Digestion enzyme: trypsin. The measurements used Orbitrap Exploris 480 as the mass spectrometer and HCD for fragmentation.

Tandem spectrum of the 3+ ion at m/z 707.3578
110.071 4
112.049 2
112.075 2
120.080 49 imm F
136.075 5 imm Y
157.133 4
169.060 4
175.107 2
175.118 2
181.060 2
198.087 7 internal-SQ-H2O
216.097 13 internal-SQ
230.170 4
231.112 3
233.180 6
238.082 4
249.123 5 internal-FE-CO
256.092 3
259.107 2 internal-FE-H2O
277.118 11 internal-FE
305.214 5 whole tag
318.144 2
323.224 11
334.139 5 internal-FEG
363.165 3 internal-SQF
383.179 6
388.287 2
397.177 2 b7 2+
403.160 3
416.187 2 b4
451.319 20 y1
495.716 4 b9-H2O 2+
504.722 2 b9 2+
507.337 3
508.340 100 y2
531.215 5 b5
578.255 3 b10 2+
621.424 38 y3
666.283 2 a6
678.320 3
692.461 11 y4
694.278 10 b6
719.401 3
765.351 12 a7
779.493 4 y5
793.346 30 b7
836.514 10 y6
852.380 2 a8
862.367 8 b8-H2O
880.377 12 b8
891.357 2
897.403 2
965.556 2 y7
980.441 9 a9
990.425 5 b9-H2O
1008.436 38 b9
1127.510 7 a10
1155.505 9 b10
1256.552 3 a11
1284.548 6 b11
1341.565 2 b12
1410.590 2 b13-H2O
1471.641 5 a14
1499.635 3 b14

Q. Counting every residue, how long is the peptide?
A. Number of residues: 17.

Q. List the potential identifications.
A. DSGRDYVSQFEGSALGK(+304.21) (prob. 99%)